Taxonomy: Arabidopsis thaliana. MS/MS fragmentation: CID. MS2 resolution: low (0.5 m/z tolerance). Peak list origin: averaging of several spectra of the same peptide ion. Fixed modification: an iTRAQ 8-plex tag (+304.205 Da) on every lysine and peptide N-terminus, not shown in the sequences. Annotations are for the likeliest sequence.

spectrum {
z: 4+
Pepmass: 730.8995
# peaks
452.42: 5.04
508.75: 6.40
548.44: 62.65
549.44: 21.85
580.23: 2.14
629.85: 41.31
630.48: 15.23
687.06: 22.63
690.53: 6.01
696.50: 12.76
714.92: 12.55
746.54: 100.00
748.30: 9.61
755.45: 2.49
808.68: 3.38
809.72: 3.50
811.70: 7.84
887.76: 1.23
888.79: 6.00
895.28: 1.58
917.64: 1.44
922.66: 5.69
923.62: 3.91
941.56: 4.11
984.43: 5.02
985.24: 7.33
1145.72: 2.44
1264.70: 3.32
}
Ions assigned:
- y6, 984.43
- y10++, 746.54
- y13++ +ILG, 888.79
- b4, 690.53
- b6 +QV, 917.64
- b8 +VE, 1145.72
- b9++ +I, 629.85
- b11++ +LG, 714.92
Leading candidate: NTVAQVVEILGDEYTAADYLK
Conf.: fairly confident, 90%
Calculated mass: 2919.5691 Da
Matched intensity: 46%
Cleavages seen: 6 of 20
Order taken from the database: N1-A4, Q5-V6, V7-E8, L10-G11, D12-T15, A16-K21